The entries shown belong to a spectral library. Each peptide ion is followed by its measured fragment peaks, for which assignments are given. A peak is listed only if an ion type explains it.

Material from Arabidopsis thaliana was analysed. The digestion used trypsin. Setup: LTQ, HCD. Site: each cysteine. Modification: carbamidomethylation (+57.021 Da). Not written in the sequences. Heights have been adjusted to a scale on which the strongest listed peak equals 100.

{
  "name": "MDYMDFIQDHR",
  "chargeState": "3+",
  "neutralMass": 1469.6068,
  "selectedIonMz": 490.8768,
  "peak_mz": [104.053, 110.071, 120.081, 136.075, 175.119, 219.080, 247.074, 312.177, 555.264, 930.434],
  "abundance": [100, 20, 80, 43, 42, 56, 60, 42, 18, 14],
  "ion": ["imm(M)", "imm(H)", "imm(F)", "imm(Y)", "y1", "a2", "b2", "y2", "y4", "y7"]
}
ID confidence: 0.99

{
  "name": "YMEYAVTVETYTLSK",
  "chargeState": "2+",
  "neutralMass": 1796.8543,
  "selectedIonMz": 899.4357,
  "peak_mz": [129.102, 136.075, 143.117, 147.113, 171.113, 201.123, 215.138, 234.144, 235.107, 247.107, 261.090, 265.116, 267.116, 293.111, 295.110, 334.176, 346.137, 347.228, 364.149, 424.152, 448.275, 495.189, 611.340, 630.254, 658.247, 841.429, 940.496, 1041.544, 1140.612, 1211.650, 1374.711, 1503.745, 1504.757],
  "abundance": [9, 46, 6, 9, 8, 7, 6, 16, 12, 10, 22, 12, 100, 13, 59, 7, 7, 9, 21, 64, 21, 17, 10, 6, 9, 23, 19, 65, 37, 28, 15, 10, 10],
  "ion": ["y1-H2O", "imm(Y)", "internal AV-CO", "y1", "internal AV", "internal VT", "internal TL", "y2", "internal YA", "internal TY-H2O", "internal ME", "internal TY", "a2", "internal EY", "b2", "internal YAV", "internal EYA-H2O", "y3", "internal EYA", "b3", "y4", "internal MEYA", "y5", "a5", "b5", "y7", "y8", "y9", "y10", "y11", "y12", "y13", "y13 isotope"]
}
ID confidence: 0.99

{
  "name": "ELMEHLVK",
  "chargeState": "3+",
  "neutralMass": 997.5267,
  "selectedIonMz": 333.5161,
  "peak_mz": [102.055, 104.053, 110.071, 129.102, 130.086, 147.112, 215.138, 225.122, 246.181, 248.665, 304.181, 313.186, 359.263, 378.707, 398.149, 496.323, 511.232, 625.369],
  "abundance": [18, 100, 65, 61, 64, 93, 15, 14, 27, 22, 43, 15, 21, 53, 29, 46, 18, 40],
  "ion": ["a1", "imm(M)", "imm(H)", "y1-H2O", "y1-NH3", "y1", "a2", "b2-H2O", "y2", "y4^2+", "y5-H2O^2+", "y5^2+", "y3", "y6^2+", "internal MEH", "y4", "internal LMEH", "y5"]
}
ID confidence: 0.99

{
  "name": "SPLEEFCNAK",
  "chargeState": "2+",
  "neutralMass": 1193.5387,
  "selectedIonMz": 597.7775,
  "peak_mz": [102.055, 120.081, 129.102, 130.086, 147.112, 157.097, 185.091, 201.123, 492.220, 554.259, 639.289, 768.334, 897.377, 1010.462],
  "abundance": [32, 91, 83, 38, 83, 100, 86, 41, 28, 36, 35, 47, 65, 52],
  "ion": ["imm(E)", "imm(F)", "y1-H2O", "y1-NH3", "y1", "a2", "b2", "y2-NH3", "y4", "y9^2+", "y5", "y6", "y7", "y8"]
}
ID confidence: 0.99

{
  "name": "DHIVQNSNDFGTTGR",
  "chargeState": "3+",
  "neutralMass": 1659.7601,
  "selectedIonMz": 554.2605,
  "peak_mz": [101.071, 110.071, 120.081, 175.119, 253.093, 333.188, 338.182, 366.177, 434.234, 465.245, 491.257, 593.305, 638.325, 753.351],
  "abundance": [14, 40, 71, 51, 52, 21, 29, 59, 18, 37, 100, 25, 40, 23],
  "ion": ["imm(Q)", "imm(H)", "imm(F)", "y1", "b2", "y3", "a3", "b3", "y4", "b4", "y5", "b5", "y6", "y7"]
}
ID confidence: 0.99

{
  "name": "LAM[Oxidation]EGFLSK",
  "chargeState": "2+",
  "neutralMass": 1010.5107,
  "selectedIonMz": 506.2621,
  "peak_mz": [102.055, 120.081, 129.102, 130.086, 147.112, 157.133, 185.128, 234.143, 551.315, 680.354, 827.393, 898.427],
  "abundance": [3, 100, 18, 10, 19, 16, 9, 7, 5, 5, 7, 7],
  "ion": ["imm(E)", "imm(F)", "y1-H2O", "y1-NH3", "y1", "a2", "b2", "y2", "y5", "y6", "y7", "y8"]
}
ID confidence: 0.99